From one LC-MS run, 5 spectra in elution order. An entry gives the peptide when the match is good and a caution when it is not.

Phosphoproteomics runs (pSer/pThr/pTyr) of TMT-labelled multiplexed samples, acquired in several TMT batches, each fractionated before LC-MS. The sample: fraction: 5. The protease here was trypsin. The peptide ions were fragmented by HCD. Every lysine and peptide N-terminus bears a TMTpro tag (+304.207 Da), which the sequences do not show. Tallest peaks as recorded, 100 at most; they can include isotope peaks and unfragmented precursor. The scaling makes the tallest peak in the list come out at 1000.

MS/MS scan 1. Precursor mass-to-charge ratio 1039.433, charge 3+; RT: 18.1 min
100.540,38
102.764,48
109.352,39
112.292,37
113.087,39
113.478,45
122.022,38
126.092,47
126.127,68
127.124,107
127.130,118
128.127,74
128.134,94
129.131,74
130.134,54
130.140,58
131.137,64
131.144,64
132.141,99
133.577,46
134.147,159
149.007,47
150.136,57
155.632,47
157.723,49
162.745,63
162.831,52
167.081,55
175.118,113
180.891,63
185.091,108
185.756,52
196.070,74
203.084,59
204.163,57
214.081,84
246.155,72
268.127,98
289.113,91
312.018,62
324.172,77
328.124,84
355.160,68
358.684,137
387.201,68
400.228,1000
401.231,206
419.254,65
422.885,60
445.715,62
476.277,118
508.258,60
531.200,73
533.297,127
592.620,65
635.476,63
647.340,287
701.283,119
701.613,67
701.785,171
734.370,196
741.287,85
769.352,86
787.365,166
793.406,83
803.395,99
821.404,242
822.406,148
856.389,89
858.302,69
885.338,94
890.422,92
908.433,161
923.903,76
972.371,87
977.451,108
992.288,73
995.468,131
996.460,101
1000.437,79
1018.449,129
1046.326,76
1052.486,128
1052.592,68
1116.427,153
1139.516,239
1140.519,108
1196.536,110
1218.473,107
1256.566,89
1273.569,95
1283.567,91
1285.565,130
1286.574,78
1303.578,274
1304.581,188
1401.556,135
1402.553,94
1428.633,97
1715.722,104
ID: GGGGNSSSSGSGSGSGSGSPSTGSSGSSSS[+79.9663]PGAR
Confidence in the match: 75%
Next best: GGGGNSSSSGSGSGSGSGSPSTGSSGSS[+79.9663]SSPGAR (10%); GGGGNSSSSGSGSGSGSGSPSTGSSGSSS[+79.9663]SPGAR (5%)
Peak assignments (first sequence):
* 126.127 = reporter
* 127.124 = reporter
* 127.130 = reporter
* 128.127 = reporter
* 128.134 = reporter
* 129.131 = reporter
* 130.134 = reporter
* 130.140 = reporter
* 131.137 = reporter
* 131.144 = reporter
* 132.141 = reporter
* 134.147 = reporter
* 167.081 = internal SP-H2O
* 175.118 = y1
* 185.091 = internal SP
* 246.155 = y2
* 289.113 = internal NSS
* 400.228 = y4
* 401.231 = y4 M+1
* 419.254 = b2
* 476.277 = b3
* 533.297 = b4
* 647.340 = b5
* 701.283 = y15^2+
* 701.785 = y15^2+ M+1
* 734.370 = b6
* 741.287 = y7
* 787.365 = y9-H3PO4
* 793.406 = a7
* 803.395 = b7-H2O
* 821.404 = b7
* 822.406 = b7 M+1
* 885.338 = y9
* 890.422 = b8-H2O
* 908.433 = b8
* 972.371 = y10
* 977.451 = b9-H2O
* 995.468 = b9
* 1018.449 = y12-H3PO4
* 1052.486 = b10
* 1116.427 = y12
* 1139.516 = b11
* 1140.519 = b11 M+1
* 1196.536 = b12
* 1283.567 = b13
* 1303.578 = y15-H3PO4
* 1304.581 = y15-H3PO4 M+1
* 1401.556 = y15
* 1402.553 = y15 M+1
* 1715.722 = b19

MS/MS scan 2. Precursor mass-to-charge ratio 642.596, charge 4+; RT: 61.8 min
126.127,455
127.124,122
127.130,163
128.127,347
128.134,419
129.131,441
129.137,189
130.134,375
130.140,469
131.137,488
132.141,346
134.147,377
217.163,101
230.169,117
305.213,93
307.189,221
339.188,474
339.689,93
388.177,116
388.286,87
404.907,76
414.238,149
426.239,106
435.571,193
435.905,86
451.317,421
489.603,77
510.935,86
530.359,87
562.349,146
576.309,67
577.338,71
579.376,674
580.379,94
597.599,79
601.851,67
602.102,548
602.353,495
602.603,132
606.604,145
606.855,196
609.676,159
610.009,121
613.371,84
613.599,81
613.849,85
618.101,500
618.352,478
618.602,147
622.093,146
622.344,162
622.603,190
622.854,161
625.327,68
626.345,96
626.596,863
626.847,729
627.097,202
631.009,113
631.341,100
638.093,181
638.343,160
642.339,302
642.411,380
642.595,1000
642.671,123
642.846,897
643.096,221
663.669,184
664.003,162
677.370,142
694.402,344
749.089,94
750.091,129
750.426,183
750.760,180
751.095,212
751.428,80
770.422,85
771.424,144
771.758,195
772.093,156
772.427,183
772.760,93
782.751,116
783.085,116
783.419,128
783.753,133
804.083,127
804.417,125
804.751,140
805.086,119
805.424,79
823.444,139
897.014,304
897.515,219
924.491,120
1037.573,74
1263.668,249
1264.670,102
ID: RM[+15.9949]S[+79.9663]PKPELTEDQK
Confidence in the match: 99%
Modified residues: oxidation on M2 and phosphorylation on S3 | Order not fixed by the main ion series: R1-S3, P4-K5, P6-E7
Peak assignments:
* 126.127 = reporter
* 127.124 = reporter
* 127.130 = reporter
* 128.127 = reporter
* 128.134 = reporter
* 129.131 = reporter
* 129.137 = reporter
* 130.134 = reporter
* 130.140 = reporter
* 131.137 = reporter
* 132.141 = reporter
* 134.147 = reporter
* 305.213 = tag ion
* 339.188 = b3-H3PO4^2+
* 339.689 = b3-H3PO4^2+ M+1
* 388.177 = b3^2+
* 435.571 = b5^3+
* 435.905 = b5^3+ M+1
* 451.317 = y1
* 510.935 = b7^3+
* 562.349 = y2-NH3
* 579.376 = y2
* 580.379 = y2 M+1
* 618.101 = precursor-H3PO4^4+
* 618.352 = precursor-H3PO4^4+ M+1
* 618.602 = precursor-H3PO4^4+ M+2
* 625.327 = b10^3+
* 626.596 = precursor-CH4SO^4+
* 626.847 = precursor-CH4SO^4+ M+1
* 627.097 = precursor-CH4SO^4+ M+2
* 638.093 = precursor-H2O^4+
* 638.343 = precursor-NH3^4+
* 642.595 = precursor^4+
* 642.846 = precursor^4+ M+1
* 643.096 = precursor^4+ M+2
* 663.669 = b11^3+
* 664.003 = b11^3+ M+1
* 677.370 = b3-H3PO4
* 694.402 = y3
* 823.444 = y4
* 897.014 = y10^2+
* 897.515 = y10^2+ M+1
* 924.491 = y5
* 1037.573 = y6
* 1263.668 = y8
* 1264.670 = y8 M+1

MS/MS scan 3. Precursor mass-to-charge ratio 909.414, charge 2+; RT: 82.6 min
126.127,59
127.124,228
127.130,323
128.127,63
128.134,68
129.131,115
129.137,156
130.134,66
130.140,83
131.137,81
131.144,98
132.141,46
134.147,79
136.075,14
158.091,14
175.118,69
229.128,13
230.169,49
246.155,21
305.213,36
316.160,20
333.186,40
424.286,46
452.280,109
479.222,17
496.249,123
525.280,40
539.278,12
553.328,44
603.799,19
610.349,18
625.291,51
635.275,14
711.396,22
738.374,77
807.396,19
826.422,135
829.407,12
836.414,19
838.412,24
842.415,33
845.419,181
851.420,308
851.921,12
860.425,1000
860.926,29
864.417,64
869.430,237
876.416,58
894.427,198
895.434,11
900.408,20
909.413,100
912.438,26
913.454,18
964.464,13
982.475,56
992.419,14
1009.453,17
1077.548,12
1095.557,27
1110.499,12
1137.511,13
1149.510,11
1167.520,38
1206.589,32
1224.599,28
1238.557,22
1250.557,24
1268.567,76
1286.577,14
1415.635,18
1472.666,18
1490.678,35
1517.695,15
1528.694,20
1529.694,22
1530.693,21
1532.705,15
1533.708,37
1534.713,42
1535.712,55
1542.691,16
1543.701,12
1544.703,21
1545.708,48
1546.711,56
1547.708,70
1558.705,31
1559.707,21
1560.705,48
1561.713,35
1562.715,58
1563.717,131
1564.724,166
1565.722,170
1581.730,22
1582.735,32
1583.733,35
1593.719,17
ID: FTGTDSS[+79.9663]IEYSAR
Confidence in the match: 90%
Modified residues: phosphorylation on S7 | Order not fixed by the main ion series: none
Peak assignments:
* 126.127 = reporter
* 127.124 = reporter
* 127.130 = reporter
* 128.127 = reporter
* 128.134 = reporter
* 129.131 = reporter
* 129.137 = reporter
* 130.134 = reporter
* 130.140 = reporter
* 131.137 = reporter
* 131.144 = reporter
* 132.141 = reporter
* 134.147 = reporter
* 136.075 = imm Y
* 158.091 = y1-NH3
* 175.118 = y1
* 229.128 = y2-NH3
* 246.155 = y2
* 305.213 = tag ion
* 316.160 = y3-NH3
* 333.186 = y3
* 424.286 = a1
* 452.280 = b1
* 479.222 = y4-NH3
* 496.249 = y4
* 553.328 = b2
* 610.349 = b3
* 625.291 = y5
* 711.396 = b4
* 738.374 = y6
* 807.396 = y7-H3PO4
* 826.422 = b5
* 860.425 = precursor-H3PO4^2+
* 860.926 = precursor-H3PO4^2+ M+1
* 894.427 = y8-H3PO4
* 895.434 = y8-H3PO4 M+1
* 900.408 = precursor-H2O^2+
* 909.413 = precursor^2+
* 913.454 = b6
* 982.475 = b7-H3PO4
* 1009.453 = y9-H3PO4
* 1095.557 = b8-H3PO4
* 1110.499 = y10-H3PO4
* 1167.520 = y11-H3PO4
* 1224.599 = b9-H3PO4
* 1268.567 = y12-H3PO4

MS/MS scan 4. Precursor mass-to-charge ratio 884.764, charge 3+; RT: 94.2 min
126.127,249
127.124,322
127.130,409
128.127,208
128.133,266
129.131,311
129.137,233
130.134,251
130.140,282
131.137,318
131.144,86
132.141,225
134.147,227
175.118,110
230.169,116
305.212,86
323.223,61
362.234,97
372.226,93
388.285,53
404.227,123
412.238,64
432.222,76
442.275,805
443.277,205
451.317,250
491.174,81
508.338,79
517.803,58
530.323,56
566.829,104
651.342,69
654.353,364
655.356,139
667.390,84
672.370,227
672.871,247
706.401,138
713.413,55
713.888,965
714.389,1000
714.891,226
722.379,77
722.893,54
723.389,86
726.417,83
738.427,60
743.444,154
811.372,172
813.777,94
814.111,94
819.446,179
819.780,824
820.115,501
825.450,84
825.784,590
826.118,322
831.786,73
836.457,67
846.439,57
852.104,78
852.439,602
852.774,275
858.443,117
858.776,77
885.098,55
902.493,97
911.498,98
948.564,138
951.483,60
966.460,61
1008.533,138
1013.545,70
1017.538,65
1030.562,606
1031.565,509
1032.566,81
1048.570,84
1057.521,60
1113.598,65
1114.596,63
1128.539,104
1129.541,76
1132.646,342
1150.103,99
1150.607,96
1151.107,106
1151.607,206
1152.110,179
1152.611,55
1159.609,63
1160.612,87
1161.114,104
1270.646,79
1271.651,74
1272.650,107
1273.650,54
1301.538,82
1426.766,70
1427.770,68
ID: GPAGRPPPPPDT[+79.9663]PPLS[+79.9663]PDGPLR
Confidence in the match: 99%
Modified residues: phosphorylation on T12 and phosphorylation on S16 | Order not fixed by the main ion series: P2-A3, G4-R5, P9-D11, P13-S16, P17-D18, G19-L21
Peak assignments:
* 126.127 = reporter
* 127.124 = reporter
* 127.130 = reporter
* 128.127 = reporter
* 128.133 = reporter
* 129.131 = reporter
* 129.137 = reporter
* 130.134 = reporter
* 130.140 = reporter
* 131.137 = reporter
* 131.144 = reporter
* 132.141 = reporter
* 134.147 = reporter
* 175.118 = y1
* 305.212 = tag ion
* 362.234 = b1
* 372.226 = b5^2+
* 412.238 = b6-NH3^2+
* 442.275 = y4
* 443.277 = y4 M+1
* 517.803 = b8^2+
* 530.323 = b3
* 654.353 = y6
* 655.356 = y6 M+1
* 672.370 = b11^2+
* 672.871 = b11^2+ M+1
* 713.888 = b12-H3PO4^2+
* 714.389 = b12-H3PO4^2+ M+1
* 714.891 = b12-H3PO4^2+ M+2
* 726.417 = b5-NH3
* 743.444 = b5
* 836.457 = y8-H3PO4
* 852.104 = precursor-H3PO4^3+
* 1030.562 = y10-H3PO4
* 1031.565 = y10-H3PO4 M+1
* 1032.566 = y10-H3PO4 M+2
* 1128.539 = y10
* 1129.541 = y10 M+1
* 1426.766 = b12-H3PO4
* 1427.770 = b12-H3PO4 M+1

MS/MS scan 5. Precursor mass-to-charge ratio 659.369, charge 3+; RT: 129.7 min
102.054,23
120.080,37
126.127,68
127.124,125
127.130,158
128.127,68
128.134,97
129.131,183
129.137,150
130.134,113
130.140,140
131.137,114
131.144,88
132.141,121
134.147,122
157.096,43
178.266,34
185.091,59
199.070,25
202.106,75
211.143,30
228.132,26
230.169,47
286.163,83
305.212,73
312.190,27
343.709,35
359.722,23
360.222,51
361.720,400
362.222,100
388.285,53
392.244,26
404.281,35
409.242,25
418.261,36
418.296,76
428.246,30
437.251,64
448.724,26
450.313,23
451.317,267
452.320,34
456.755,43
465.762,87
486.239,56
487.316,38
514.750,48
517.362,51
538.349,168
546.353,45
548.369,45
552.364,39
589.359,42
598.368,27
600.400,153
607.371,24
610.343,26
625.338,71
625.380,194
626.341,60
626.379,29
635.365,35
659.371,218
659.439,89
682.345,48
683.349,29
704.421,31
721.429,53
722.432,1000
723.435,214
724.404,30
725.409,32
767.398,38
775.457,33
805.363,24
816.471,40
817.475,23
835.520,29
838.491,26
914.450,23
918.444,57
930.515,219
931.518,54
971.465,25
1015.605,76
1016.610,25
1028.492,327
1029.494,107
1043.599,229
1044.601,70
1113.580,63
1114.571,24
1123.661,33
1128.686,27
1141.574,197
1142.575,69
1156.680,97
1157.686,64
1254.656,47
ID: LS[+79.9663]LSEGGLIPSSK
Confidence in the match: 95%
Modified residues: phosphorylation on S2 | Order not fixed by the main ion series: S2-E5
Peak assignments:
* 102.054 = imm E
* 126.127 = reporter
* 127.124 = reporter
* 127.130 = reporter
* 128.127 = reporter
* 128.134 = reporter
* 129.131 = reporter
* 129.137 = reporter
* 130.134 = reporter
* 130.140 = reporter
* 131.137 = reporter
* 131.144 = reporter
* 132.141 = reporter
* 134.147 = reporter
* 157.096 = internal PS-CO
* 185.091 = internal PS
* 211.143 = internal IP
* 228.132 = internal GGL
* 305.212 = tag ion
* 361.720 = y4^2+
* 362.222 = y4^2+ M+1
* 418.261 = y5^2+
* 418.296 = b1
* 451.317 = y1
* 452.320 = y1 M+1
* 487.316 = b2-H3PO4
* 538.349 = y2
* 600.400 = b3-H3PO4
* 607.371 = y3-H2O
* 625.380 = y3
* 626.379 = y3 M+1
* 704.421 = y4-H2O
* 722.432 = y4
* 723.435 = y4 M+1
* 767.398 = b4-H2O
* 816.471 = b5-H3PO4
* 817.475 = b5-H3PO4 M+1
* 835.520 = y5
* 914.450 = b5
* 930.515 = b7-H3PO4
* 931.518 = b7-H3PO4 M+1
* 971.465 = b6
* 1028.492 = b7
* 1029.494 = b7 M+1
* 1043.599 = b8-H3PO4
* 1044.601 = b8-H3PO4 M+1
* 1113.580 = a8
* 1141.574 = b8
* 1142.575 = b8 M+1
* 1156.680 = b9-H3PO4
* 1157.686 = b9-H3PO4 M+1
* 1254.656 = b9